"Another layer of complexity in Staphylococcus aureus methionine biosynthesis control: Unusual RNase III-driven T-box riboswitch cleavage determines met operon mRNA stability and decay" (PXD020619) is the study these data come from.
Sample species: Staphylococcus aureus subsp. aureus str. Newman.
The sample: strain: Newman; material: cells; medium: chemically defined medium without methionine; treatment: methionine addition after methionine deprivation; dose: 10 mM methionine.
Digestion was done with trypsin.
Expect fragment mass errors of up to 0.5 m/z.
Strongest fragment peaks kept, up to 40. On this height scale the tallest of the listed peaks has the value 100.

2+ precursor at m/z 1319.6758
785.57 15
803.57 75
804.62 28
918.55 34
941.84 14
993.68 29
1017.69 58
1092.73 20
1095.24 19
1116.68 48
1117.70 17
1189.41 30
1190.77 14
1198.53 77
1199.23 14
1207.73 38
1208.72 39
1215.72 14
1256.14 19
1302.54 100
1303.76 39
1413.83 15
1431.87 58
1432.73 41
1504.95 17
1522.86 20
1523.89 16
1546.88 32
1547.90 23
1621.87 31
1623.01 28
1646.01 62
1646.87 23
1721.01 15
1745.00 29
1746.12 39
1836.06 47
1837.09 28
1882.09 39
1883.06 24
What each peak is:
y7	803.57
y8 +D	918.55
y9 +V	1017.69
y10 +V	1116.68
y11 +V	1215.72
y13 +ES	1431.87
y14 +D	1546.88
y15 +V	1646.01
y16 +V	1745.00
y17 +H	1882.09
y17++	941.84
y23++	1198.53
b10	993.68
b11 +V	1092.73
b12 +D	1207.73
b15 +ESV	1522.86
b16 +V	1621.87
b17 +V	1721.01
b18 +D	1836.06
y7-H2O	785.57
y13-H2O	1413.83
b12-NH3	1190.77
b15-H2O	1504.95
b23++ or y23-H2O++	1189.41
y7 M+1	804.62
y10 M+1	1117.70
y13 M+1	1432.73
b15 M+1	1523.89
y14 M+1	1547.90
b16 M+1	1623.01
y15 M+1	1646.87
y16 M+1	1746.12
b18 M+1	1837.09
y17 M+1	1883.06
Likeliest peptide: KDLSNAGAHVVDESVVVDNNIVTSR - firm
Modified residues: none
Calculated monoisotopic mass: 2637.3358 Da
Cleavages seen: 11 of 24
Protein: Uncharacterized protein SAV1875 (SAV1875, P0A0K0)
Position in protein: 130-154
Organism: Staphylococcus aureus
Order not shown by the fragments: K1-D2, L3-A8, E13-S14, N19-R25